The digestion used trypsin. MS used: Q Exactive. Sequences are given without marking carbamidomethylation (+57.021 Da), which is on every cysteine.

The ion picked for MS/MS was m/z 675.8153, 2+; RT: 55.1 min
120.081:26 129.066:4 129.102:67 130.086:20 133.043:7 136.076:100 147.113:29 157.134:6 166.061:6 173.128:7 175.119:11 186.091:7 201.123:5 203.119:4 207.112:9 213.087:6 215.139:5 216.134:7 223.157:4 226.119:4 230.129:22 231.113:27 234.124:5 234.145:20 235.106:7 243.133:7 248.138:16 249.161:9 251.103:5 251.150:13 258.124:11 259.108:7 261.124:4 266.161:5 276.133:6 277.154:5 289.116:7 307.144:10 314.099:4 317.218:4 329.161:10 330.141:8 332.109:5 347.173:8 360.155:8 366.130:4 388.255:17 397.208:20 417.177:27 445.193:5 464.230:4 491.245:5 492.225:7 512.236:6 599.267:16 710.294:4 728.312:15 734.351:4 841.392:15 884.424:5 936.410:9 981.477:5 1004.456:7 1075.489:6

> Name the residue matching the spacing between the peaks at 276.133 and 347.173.
Taking the difference yields 71.040, in agreement with alanine (A), residue mass 71.037.

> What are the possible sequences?
QFAYLESDYSK (0.99)

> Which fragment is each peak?
120.08 (F immonium), 129.10 (y1-H2O), 130.09 (y1-NH3), 136.08 (Y immonium), 147.11 (y1), 207.11 (internal-AY-CO), 215.14 (internal-LE-CO), 216.13 (y2-H2O), 234.15 (y2), 235.11 (internal-AY), 243.13 (internal-LE), 248.14 (a2), 249.16 (internal-YL-CO), 251.10 (internal-YS), 258.12 (b2-H2O), 259.11 (b2-NH3), 276.13 (b2), 277.15 (internal-YL), 314.10 (internal-ESD-H2O), 329.16 (b3-H2O), 330.14 (b3-NH3), 332.11 (internal-ESD), 347.17 (b3), 366.13 (internal-SDY), 397.21 (y3), 445.19 (internal-LESD), 492.23 (b4-H2O), 512.24 (y4), 599.27 (y5), 710.29 (y6-H2O), 728.31 (y6), 734.35 (b6-H2O), 841.39 (y7), 936.41 (b8-H2O), 1004.46 (y8), 1075.49 (y9)

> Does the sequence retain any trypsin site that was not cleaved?
Missed sites: 0.

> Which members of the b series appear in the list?
b2 and b3.

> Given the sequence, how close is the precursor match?
A theoretical m/z of 675.8142 puts the error at +1.6 ppm.